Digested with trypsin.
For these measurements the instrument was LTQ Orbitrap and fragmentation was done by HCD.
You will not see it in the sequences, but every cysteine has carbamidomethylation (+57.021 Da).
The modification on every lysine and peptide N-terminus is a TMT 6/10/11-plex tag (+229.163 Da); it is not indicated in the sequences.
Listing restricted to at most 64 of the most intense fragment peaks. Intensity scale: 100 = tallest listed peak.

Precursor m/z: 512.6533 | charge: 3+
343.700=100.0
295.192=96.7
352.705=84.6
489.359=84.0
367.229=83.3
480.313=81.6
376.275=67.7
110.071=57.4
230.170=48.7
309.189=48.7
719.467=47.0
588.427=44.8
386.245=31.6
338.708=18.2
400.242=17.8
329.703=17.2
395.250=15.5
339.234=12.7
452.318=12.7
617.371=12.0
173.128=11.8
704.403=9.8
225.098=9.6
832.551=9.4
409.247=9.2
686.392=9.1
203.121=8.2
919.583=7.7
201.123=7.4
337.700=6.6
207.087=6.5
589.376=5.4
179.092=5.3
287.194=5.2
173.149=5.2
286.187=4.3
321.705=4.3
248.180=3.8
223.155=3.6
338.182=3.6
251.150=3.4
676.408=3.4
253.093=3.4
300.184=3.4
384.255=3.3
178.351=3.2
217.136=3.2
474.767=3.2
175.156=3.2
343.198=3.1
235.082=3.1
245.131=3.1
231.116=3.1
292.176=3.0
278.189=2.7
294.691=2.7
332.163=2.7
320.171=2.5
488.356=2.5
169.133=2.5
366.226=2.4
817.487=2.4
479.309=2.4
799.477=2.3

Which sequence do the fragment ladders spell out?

A precursor at m/z 512.6533 with charge 3+ means a neutral mass of 1534.938 Da.

y ions, from the C-terminus, starting at water plus a proton (19.018):
y1 376.275: +357.257 = K(+229.16)
y2 489.359: +113.084 = L/I
y3 588.427: +99.068 = V
y4 719.467: +131.040 = M
y5 832.551: +113.084 = L/I
y6 919.583: +87.032 = S
From the final y ion to the full peptide (MH+): 616.36 = a stretch that the mass alone does not identify

b series, read from the N-terminus, beginning at a proton (1.007):
b1 367.229: +366.222 = H with the terminal +229.16
b2 480.313: +113.084 = L/I
b3 617.371: +137.058 = H
b4 704.403: +87.032 = S
b5 817.487: +113.084 = L/I

Result: HLHSIMVLK, 1534.942 Da (calculated). Note that the steps do not separate L from I.

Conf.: 99%
Peak identities: {"y1": 376.28, "y2": 489.36, "y3": 588.43, "y4": 719.47, "y5": 832.55, "y6": 919.58, "b1": 367.23, "b2": 480.31, "b3": 617.37, "b3 2+": 309.19, "b4": 704.40, "b4 2+": 352.71, "b5": 817.49, "b5 2+": 409.25, "b6 2+": 474.77, "b3-H2O 2+": 300.18, "b4-H2O": 686.39, "b4-H2O 2+": 343.70, "b5-H2O": 799.48, "b5-H2O 2+": 400.24, "a1": 339.23, "a2": 452.32, "a3": 589.38, "a4": 676.41, "int. SI-CO": 173.13, "int. SI": 201.12, "int. MV-CO": 203.12, "int. HS-H2O": 207.09, "int. IM-CO": 217.14, "int. LH-CO": 223.16, "int. HS": 225.10, "int. MV": 231.12, "int. IM": 245.13, "int. LH": 251.15, "int. LHS-H2O": 320.17, "int. SIM": 332.16, "int. LHS": 338.18, "Imm-H": 110.07, "intact tag": 230.17}